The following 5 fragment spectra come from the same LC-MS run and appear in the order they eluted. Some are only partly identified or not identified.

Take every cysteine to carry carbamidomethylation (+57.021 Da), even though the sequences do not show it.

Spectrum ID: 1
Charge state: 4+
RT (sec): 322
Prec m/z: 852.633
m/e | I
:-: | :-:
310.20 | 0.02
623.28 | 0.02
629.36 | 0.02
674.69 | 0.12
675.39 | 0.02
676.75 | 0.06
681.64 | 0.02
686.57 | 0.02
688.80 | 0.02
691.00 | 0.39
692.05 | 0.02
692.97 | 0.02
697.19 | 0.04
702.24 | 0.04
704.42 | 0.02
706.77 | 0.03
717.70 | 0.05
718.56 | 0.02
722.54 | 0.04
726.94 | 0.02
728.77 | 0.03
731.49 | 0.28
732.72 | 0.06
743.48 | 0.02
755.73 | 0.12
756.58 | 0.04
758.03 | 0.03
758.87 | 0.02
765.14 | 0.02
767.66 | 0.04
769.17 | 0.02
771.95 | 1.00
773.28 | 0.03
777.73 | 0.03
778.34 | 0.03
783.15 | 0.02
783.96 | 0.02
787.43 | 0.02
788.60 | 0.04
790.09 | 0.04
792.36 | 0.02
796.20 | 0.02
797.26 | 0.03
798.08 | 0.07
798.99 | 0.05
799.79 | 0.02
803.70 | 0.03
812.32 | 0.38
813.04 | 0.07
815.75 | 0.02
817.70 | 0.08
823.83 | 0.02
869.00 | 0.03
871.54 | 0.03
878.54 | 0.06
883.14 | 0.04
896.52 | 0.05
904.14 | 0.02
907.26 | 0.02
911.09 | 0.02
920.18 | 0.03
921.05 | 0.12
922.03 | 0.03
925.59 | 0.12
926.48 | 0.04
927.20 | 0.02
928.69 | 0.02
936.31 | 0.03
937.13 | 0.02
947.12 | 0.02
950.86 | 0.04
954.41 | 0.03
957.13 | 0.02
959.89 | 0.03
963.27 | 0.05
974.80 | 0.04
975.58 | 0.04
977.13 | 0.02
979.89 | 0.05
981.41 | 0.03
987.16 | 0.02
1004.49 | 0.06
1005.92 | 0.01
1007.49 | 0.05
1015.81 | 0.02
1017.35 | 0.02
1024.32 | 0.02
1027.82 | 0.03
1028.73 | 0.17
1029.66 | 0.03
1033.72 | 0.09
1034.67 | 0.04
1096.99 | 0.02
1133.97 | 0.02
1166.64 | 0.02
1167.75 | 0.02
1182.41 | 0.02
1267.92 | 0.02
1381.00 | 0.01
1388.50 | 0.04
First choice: no reliable match
Neutral mass: 3406.503 Da

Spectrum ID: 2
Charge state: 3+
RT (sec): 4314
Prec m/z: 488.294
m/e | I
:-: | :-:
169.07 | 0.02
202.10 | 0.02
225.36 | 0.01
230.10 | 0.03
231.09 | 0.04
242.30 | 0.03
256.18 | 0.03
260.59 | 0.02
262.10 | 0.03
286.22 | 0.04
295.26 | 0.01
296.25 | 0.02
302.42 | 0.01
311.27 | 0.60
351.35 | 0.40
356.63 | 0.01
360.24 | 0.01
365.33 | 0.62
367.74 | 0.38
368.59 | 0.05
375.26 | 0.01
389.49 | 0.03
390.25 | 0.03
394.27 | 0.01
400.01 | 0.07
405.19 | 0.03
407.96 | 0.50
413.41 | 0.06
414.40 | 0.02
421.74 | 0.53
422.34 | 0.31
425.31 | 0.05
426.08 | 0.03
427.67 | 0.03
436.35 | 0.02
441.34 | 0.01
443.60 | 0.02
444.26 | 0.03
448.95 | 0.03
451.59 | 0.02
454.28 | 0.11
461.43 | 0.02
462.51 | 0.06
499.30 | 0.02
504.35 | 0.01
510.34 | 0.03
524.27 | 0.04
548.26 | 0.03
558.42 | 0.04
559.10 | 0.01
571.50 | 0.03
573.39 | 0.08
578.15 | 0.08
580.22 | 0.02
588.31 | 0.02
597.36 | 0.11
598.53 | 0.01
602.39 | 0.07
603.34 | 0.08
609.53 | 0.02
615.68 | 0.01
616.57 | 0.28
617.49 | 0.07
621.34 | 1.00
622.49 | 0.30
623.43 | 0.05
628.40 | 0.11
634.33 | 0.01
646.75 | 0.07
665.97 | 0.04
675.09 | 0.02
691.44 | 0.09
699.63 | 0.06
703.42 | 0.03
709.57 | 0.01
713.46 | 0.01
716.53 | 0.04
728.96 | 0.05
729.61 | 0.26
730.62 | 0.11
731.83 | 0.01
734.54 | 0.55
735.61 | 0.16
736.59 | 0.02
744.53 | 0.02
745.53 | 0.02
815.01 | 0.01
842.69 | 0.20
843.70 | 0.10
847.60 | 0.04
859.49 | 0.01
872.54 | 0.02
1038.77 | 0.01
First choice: FLKNIILPVYDK
Match confidence: 99%
Neutral mass: 1461.860 Da
Fragment annotation: 425.31 y3, 621.34 y5, 311.27 y5 2+, 734.54 y6, 367.74 y6 2+, 847.60 y7, 389.49 b3, 616.57 b5, 729.61 b6, 365.33 b6 2+, 842.69 b7, 421.74 b7 2+, 1038.77 b9, 716.53 y6-H2O, 617.49 b5 iso1, 622.49 y5 iso1, 730.62 b6 iso1, 735.61 y6 iso1, 843.70 b7 iso1

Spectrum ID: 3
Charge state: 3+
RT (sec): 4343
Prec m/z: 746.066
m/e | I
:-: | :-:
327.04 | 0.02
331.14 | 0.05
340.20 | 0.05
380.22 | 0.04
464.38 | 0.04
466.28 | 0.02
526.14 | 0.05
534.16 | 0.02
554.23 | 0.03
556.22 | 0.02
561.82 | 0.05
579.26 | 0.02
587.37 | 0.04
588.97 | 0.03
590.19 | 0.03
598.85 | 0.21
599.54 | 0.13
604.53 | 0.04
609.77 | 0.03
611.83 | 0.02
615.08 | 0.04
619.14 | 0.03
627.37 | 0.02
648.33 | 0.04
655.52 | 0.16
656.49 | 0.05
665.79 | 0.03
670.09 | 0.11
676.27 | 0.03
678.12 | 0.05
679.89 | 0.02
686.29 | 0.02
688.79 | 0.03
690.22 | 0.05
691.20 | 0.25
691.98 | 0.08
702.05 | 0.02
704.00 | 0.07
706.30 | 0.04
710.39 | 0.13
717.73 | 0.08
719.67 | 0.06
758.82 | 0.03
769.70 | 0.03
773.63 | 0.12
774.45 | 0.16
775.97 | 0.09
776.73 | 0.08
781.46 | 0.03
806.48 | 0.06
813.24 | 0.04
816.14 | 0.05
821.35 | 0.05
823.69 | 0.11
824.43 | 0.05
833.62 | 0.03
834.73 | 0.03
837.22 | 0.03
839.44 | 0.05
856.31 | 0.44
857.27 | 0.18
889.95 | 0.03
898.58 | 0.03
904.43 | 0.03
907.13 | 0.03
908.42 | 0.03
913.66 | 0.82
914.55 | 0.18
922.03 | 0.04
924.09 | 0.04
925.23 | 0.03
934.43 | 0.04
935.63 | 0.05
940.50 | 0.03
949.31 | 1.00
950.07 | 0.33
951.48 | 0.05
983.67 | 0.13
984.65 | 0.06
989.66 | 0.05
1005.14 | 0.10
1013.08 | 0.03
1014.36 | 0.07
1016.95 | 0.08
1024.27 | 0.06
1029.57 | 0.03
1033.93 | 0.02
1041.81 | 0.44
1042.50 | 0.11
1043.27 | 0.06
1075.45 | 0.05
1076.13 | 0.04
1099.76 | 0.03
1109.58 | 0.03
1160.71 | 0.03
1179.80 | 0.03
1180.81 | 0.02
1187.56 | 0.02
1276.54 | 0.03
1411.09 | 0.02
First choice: GPGQADCAVAIGRPLGEVVTLR
Match confidence: 99%
Neutral mass: 2235.176 Da
Fragment annotation: 587.37 y5, 773.63 y7, 983.67 y9, 598.85 y11 2+, 655.52 y12 2+, 691.20 y13 2+, 775.97 y15 2+, 913.66 y17 2+, 949.31 y18 2+, 1041.81 y20 2+, 340.20 b4, 686.29 b7, 670.09 y19-H2O 3+ or y19-NH3 3+, 856.31 y16 2+ or b9, 984.65 y9 iso1

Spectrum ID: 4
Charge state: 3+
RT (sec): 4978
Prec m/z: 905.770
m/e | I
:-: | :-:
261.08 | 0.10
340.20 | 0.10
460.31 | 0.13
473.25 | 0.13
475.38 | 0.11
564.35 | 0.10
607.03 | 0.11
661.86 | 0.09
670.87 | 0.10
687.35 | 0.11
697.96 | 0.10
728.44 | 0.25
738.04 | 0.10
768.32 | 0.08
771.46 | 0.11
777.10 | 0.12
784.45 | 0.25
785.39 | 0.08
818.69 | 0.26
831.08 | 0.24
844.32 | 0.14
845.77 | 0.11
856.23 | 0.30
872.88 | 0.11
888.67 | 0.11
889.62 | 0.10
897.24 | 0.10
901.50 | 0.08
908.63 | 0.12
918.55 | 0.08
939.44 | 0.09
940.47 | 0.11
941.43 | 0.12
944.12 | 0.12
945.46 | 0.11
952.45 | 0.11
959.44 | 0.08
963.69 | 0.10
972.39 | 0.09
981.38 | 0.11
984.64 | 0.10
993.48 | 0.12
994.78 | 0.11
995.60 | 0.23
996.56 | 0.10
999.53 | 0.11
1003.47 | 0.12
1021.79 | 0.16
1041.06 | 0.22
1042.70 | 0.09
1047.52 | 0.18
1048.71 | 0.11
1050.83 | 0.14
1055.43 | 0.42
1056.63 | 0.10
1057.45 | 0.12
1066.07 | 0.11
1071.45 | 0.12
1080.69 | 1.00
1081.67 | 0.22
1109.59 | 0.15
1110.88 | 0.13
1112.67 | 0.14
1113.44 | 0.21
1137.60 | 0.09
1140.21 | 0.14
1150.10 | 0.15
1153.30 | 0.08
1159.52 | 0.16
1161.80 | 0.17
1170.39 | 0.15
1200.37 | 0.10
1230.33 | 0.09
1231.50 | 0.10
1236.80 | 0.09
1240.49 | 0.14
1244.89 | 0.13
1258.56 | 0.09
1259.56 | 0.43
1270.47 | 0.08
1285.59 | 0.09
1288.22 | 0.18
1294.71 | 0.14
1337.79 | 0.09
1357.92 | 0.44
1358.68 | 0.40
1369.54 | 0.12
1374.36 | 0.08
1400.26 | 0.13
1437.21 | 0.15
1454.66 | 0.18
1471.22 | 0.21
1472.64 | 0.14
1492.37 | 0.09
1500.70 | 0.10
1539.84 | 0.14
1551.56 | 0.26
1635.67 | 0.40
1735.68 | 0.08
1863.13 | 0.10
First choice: none found
Neutral mass: 2714.288 Da

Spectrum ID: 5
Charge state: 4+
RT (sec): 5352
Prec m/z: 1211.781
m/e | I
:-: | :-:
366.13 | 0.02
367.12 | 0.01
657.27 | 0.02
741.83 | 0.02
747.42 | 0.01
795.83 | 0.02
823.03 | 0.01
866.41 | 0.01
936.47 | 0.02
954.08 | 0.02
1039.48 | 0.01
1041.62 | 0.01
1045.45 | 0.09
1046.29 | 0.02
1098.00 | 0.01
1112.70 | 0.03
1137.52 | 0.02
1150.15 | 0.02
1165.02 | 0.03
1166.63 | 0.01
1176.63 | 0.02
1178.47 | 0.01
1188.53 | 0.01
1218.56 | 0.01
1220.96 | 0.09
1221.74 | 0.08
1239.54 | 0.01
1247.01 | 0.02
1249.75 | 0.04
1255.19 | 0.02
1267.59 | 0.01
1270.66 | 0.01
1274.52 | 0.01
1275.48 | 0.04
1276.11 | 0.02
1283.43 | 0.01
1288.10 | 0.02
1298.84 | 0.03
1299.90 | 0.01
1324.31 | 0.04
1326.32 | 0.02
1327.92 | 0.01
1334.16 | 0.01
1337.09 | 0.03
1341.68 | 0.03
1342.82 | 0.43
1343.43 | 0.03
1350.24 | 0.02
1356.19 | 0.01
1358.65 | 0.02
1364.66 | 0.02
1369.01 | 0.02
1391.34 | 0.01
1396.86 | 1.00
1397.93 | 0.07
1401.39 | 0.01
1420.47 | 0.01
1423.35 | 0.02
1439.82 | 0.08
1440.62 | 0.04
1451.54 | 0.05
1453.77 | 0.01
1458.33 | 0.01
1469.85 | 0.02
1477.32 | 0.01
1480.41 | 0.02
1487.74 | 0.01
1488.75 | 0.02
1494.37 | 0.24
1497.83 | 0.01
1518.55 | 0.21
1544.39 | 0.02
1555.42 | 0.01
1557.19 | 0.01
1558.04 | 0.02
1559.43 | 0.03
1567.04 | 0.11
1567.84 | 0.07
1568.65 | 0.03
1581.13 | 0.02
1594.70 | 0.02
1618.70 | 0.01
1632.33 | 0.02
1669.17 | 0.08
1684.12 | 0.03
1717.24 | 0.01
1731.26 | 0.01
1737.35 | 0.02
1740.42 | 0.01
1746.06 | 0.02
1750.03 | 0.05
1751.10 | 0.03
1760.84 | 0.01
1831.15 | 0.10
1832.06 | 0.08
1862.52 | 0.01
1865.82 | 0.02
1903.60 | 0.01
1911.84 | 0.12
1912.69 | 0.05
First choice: no peptide assigned
Neutral mass: 4843.095 Da

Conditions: Taxon: Homo sapiens. Plasma proteomics of human participants challenged with wild-type toxigenic or toxin-negative Salmonella Typhi, compared with uninfected baseline samples. The study asks which host proteins are released in response to typhoid toxin during bacteraemia. Sample details: material: blood plasma, immunodepleted of 14 abundant proteins. Protease: trypsin. Tandem mass spectra were obtained on LTQ Orbitrap Elite by means of CID fragmentation. The fragment scans are low resolution (about ±0.5 m/z).